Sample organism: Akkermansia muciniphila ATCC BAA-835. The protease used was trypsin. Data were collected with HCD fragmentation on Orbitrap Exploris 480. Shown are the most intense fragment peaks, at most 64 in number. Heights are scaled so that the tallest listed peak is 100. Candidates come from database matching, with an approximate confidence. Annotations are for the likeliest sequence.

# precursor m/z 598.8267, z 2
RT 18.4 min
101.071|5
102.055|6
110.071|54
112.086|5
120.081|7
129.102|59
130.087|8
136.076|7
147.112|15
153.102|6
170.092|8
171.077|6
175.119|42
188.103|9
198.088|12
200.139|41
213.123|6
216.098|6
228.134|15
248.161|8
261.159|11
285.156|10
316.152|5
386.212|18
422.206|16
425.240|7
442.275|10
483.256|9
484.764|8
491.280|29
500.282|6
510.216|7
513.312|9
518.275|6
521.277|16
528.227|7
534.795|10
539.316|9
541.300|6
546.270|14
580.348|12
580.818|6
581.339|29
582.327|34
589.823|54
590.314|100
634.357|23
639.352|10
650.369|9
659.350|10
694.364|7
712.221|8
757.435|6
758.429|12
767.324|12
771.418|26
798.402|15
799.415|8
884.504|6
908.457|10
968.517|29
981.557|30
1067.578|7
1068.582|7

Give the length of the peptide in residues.
10 residues long.

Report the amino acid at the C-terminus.
K (lysine).

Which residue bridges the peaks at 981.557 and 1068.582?
The gap equals 87.025 and corresponds to serine (S), which has a residue mass of 87.032.

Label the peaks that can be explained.
y1 at 147.112, y2 at 248.161, y3 at 422.206, y4 at 521.277, y5 at 634.357, y6 at 771.418, y6++ at 386.212, y7 at 884.504, y8 at 981.557, y8++ at 491.280, y9 at 1068.582, y9++ at 534.795, b2 at 216.098, y1-H2O at 129.102, y1-NH3 at 130.087, b2-H2O at 198.088, b5-NH3 at 546.270, b6-NH3 at 659.350, b7-H2O at 757.435, b7-NH3 at 758.429, a1 at 101.071, a2 at 188.103, a3 at 285.156, precursor-H2O++ at 589.823, precursor-NH3++ at 590.314, immonium H at 110.071

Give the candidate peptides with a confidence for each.
QSPLHLVC[Propionamide]TK - fairly confident, 90%

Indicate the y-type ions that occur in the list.
y1, y2, y3, y4, y5, y6, y7, y8 and y9.